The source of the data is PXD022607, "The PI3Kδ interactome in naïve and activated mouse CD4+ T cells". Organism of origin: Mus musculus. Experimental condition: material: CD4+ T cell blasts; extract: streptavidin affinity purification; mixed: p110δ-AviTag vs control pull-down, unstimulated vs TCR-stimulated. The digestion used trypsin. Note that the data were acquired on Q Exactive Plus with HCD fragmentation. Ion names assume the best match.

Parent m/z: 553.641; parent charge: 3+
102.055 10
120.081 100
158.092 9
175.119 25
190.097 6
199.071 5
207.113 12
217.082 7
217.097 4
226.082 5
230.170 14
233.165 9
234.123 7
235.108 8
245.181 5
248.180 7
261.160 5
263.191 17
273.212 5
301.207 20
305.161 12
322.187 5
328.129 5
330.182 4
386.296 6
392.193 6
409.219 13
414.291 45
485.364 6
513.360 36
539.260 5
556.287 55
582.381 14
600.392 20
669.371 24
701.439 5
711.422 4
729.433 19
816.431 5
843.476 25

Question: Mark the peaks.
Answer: y(1) at 175.119; y(2) at 322.187; y(3) at 409.219; y(4) at 556.287; y(5) at 669.371; b(1) at 301.207; b(2) at 414.291; b(3) at 513.360; b(4) at 600.392; b(5) at 729.433; b(6) at 843.476; y(1)-NH3 at 158.092; y(2)-NH3 at 305.161; y(3)-NH3 at 392.193; y(4)-NH3 at 539.260; b(4)-H2O at 582.381; b(5)-H2O at 711.422; a(1) at 273.212; a(2) at 386.296; a(3) at 485.364; a(5) at 701.439; int(SE-H2O) at 199.071; int(FS-CO) at 207.113; int(SE) at 217.082; int(FS-H2O) at 217.097; int(FI-CO) at 233.165; int(FS) at 235.108; int(FI) at 261.160; imm E at 102.055; imm F at 120.081; cleaved tag at 230.170

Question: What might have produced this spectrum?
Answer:
#1 (tmt)-ALVSENFIFSFR [0.99]